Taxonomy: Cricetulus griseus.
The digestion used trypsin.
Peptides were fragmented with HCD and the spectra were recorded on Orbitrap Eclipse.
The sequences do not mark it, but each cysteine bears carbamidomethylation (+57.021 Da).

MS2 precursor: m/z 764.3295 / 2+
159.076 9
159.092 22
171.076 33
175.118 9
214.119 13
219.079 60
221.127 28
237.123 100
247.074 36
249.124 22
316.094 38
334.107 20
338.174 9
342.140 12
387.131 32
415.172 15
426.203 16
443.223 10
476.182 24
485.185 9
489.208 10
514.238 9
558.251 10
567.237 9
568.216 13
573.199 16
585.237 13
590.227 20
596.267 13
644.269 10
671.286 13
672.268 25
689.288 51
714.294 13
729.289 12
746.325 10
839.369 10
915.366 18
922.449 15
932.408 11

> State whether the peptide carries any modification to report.
No modification to report.

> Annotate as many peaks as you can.
237.123 is y2+ +FA | 338.174 is y3+ +T | 596.267 is y6+ +NGS | 839.369 is y8+ +GW | 247.074 is b2+ +DM | 334.107 is b3+ +S | 476.182 is b5+ +AA | 590.227 is b6+ +N | 689.288 is b7+ +V | 746.325 is b8+ +G | 932.408 is b9+ +W | 316.094 is b3-H2O+ | 387.131 is b4-H2O+ | 573.199 is b6-NH3+ | 671.286 is b7-H2O+ | 672.268 is b7-NH3+ | 729.289 is b8-NH3+ | 915.366 is b9-NH3+ | 219.079 is a2+ | 159.076 is int SA | 214.119 is int NV | 221.127 is int TF-CO | 249.124 is int TF | 415.172 is int GWNG | 159.092 is Imm-W

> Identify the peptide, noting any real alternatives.
DMSAANVGWNGSTFA, probability 0.99

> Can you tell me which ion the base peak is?
The peak at m/z 237.123 belongs to y2+, i.e. the last 2 residues (FA), charge 1+.

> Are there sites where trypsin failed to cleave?
No site was missed.

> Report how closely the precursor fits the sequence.
The theoretical m/z is 764.3303, which gives an error of -1.0 ppm.